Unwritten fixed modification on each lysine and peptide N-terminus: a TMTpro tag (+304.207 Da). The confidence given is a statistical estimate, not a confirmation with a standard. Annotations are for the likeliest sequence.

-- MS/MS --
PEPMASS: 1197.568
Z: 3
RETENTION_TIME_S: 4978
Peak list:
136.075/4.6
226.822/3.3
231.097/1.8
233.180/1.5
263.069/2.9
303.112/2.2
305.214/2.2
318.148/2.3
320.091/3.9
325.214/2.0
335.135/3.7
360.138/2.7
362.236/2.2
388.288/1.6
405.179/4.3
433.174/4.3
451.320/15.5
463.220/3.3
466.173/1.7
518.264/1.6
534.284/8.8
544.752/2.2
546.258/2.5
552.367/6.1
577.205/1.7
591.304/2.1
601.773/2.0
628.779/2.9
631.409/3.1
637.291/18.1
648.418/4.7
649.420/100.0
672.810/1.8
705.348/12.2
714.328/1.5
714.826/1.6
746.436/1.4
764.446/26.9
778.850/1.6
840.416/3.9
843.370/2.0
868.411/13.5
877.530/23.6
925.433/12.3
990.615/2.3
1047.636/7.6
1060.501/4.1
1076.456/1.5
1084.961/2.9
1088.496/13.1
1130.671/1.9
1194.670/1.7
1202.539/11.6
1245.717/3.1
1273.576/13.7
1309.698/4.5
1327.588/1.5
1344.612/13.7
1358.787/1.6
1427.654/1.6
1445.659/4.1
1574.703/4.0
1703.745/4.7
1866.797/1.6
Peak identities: imm(Y) = 136.08; int(TE) = 231.10; int(DM[Oxidation]) = 263.07; int(GNM) = 303.11; tag ion = 305.21; int(M[Oxidation]GI) = 318.15; int(DM[Oxidation]G) = 320.09; y3(2+) = 325.21; int(GNY) = 335.14; int(TEE) = 360.14; b1 = 362.24; int(IDM[Oxidation]G) = 433.17; y1 = 451.32; int(YGNM) = 466.17; b3 = 534.28; y2 = 552.37; b4 = 591.30; y3-H2O = 631.41; y3 = 649.42; b5 = 705.35; y4-H2O = 746.44; y4 = 764.45; a6 = 840.42; b6 = 868.41; y5 = 877.53; b7 = 925.43; y6 = 990.62; y7 = 1047.64; a8 = 1060.50; b8 = 1088.50; y8-CH4SO = 1130.67; y8 = 1194.67; b9 = 1202.54; b10 = 1273.58; y9 = 1309.70; b11-NH3 = 1327.59; b11 = 1344.61; y10-CH4SO = 1358.79; b12-H2O = 1427.65; b12 = 1445.66; b13 = 1574.70; b14 = 1703.75; b15 = 1866.80
Peptide candidates: {"GGDGNYGYNAATEEYGNMIDM[Oxidation]GILDPTK": 0.99}
Chemical formula: C142[13C]14H238N34[15N]4O54S2 | Calculated mass: 3589.6838 Da | Intensity explained: 85% | Precursor neutral mass: 3589.682 Da | Order not fixed by the main ion series: G2-D3, G16-I19

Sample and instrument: Digest: trypsin. The mass spectrometer used for acquisition was Orbitrap Fusion Lumos.